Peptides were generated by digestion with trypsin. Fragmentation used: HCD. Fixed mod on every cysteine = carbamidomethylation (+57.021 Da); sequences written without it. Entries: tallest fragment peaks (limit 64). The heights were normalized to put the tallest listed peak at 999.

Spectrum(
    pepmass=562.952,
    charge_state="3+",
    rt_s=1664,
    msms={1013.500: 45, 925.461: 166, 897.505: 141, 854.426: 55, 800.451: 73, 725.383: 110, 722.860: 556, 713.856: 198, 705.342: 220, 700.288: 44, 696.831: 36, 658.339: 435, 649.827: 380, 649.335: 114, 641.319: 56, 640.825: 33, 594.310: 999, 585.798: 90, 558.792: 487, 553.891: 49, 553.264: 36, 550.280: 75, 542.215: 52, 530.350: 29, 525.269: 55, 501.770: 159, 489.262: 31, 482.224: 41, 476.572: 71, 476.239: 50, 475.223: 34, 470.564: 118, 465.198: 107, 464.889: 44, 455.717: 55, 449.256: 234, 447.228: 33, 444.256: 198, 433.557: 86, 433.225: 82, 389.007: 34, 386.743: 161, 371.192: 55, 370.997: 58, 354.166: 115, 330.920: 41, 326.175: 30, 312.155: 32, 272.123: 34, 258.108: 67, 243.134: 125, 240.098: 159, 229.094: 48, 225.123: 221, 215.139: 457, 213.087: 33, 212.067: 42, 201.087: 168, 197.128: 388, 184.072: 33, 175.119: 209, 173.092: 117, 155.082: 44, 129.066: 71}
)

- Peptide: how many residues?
  Number of residues: 14.

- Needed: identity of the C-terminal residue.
  Arginine [R].

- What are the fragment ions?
  175.119: y1; 530.350: y4; 386.743: y6^2; 444.256: y7^2; 501.770: y8^2; 558.792: y9^2; 594.310: y10^2; 658.339: y11^2; 722.860: y12^2; 243.134: b2; 550.280: y9-NH3^2; 585.798: y10-NH3^2; 649.335: y11-H2O^2; 649.827: y11-NH3^2; 713.856: y12-H2O^2; 225.123: b2-H2O; 354.166: b3-H2O; 482.224: b4-H2O; 553.264: b5-H2O; 215.139: a2; 240.098: internal EQ-H2O; 258.108: internal EQ; 371.192: internal LEQ

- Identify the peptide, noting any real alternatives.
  {"ELEQANDDLERAKR": 0.99}